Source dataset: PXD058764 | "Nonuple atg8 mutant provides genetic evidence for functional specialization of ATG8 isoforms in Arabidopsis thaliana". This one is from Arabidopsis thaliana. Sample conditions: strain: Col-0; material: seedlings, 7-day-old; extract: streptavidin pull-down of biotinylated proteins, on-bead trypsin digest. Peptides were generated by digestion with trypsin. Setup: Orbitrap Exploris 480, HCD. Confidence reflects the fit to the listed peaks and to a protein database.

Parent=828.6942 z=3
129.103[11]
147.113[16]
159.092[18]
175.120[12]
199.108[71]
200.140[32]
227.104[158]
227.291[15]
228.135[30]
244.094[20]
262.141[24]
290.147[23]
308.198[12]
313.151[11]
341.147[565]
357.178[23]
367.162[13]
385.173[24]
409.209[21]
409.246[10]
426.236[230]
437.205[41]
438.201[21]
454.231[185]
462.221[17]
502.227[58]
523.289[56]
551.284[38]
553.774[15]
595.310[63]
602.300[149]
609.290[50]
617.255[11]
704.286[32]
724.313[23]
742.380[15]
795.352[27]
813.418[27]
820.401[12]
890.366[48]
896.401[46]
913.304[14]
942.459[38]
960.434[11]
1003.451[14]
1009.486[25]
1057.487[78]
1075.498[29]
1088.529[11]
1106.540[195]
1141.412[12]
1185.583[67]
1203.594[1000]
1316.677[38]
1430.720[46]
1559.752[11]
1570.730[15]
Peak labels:
mz,ion
175.120,y1 +R
290.147,y2 +D
502.227,y4 +PD
617.255,y5 +D
704.286,y6 +S
890.366,y7 +W
1003.451,y8 +L
228.135,b2 +VQ
357.178,b3 +E
200.140,a2
159.092,Imm-W
Best candidate: VQEVPHEGPMC[+45.9877]DLLWSDPDDR, 90%
Modified residues: methylthio (MMTS) blocking on C11
Molecular formula: C105H158N28O36S3
Calculated monoisotopic mass: 2483.0556 Da
Precursor error: +2.1 ppm
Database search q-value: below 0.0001
Precursor neutral mass: 2483.061 Da